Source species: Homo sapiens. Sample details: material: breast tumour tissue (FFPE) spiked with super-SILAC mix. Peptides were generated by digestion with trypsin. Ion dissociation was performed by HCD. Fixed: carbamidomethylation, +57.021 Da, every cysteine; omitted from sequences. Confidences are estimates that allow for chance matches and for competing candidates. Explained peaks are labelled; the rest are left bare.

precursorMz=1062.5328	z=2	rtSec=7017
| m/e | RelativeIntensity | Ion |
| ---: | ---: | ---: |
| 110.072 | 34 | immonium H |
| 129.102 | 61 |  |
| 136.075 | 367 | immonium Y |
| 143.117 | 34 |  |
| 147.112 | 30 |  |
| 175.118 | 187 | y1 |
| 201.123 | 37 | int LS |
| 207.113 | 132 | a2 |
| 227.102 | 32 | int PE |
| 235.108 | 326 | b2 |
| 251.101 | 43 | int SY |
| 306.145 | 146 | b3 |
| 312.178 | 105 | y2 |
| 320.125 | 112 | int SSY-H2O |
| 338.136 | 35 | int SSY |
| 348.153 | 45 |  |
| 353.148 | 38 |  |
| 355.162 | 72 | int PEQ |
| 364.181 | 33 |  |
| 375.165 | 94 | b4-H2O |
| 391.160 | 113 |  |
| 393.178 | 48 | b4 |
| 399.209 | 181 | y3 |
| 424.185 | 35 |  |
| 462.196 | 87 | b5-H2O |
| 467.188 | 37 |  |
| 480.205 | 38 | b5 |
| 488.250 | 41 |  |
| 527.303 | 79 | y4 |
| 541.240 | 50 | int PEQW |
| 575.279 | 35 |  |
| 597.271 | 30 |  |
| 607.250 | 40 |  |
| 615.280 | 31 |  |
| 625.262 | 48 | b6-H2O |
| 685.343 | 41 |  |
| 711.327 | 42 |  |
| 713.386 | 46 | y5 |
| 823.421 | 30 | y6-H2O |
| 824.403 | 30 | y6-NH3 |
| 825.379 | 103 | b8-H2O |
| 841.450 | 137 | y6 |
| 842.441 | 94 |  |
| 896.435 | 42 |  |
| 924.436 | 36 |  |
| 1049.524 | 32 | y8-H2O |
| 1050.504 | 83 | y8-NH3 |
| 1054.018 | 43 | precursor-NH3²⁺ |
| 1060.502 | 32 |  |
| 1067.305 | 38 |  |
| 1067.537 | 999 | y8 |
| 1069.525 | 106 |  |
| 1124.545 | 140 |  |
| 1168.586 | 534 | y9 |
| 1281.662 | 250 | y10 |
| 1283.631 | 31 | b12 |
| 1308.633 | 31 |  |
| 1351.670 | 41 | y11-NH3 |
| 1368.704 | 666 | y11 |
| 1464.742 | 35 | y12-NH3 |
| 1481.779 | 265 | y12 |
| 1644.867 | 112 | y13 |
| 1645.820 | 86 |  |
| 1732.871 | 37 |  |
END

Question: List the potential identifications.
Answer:
  YAASSYLSLTPEQWKSHR | 99%

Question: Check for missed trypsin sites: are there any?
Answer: No cut occurred after K15, so the count is 1.

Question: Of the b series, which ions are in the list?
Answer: b2, b3, b4, b5 and b12.

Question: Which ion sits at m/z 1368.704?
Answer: m/z 1368.704 is labelled y11, which refers to the last 11 residues (SLTPEQWKSHR), charge 1+.

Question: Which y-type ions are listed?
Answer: y1, y2, y3, y4, y5, y6, y8, y9, y10, y11, y12 and y13.